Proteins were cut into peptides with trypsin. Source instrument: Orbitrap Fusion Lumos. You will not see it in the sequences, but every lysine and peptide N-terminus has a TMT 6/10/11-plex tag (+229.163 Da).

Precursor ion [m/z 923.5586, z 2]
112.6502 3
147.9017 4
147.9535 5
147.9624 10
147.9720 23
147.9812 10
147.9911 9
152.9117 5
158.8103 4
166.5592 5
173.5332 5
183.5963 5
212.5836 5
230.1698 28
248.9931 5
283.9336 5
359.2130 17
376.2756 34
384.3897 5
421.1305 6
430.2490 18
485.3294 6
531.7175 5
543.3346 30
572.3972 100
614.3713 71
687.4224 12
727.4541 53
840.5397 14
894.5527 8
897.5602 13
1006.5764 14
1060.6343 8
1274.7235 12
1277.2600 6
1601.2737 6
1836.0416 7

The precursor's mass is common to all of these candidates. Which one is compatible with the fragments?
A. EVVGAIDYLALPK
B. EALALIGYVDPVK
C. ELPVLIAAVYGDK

Select B (EALALIGYVDPVK). Ion matches (b and y): 3 for A, 13 for B and 2 for C.

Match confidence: 99%
What each peak is: 230.1698: tag ion | 359.2130: b1 | 376.2756: y1 | 430.2490: b2 | 543.3346: b3 | 572.3972: y3 | 614.3713: b4 | 687.4224: y4 | 727.4541: b5 | 840.5397: b6 | 897.5602: b7 | 1006.5764: y7 | 1060.6343: b8 | 1274.7235: b10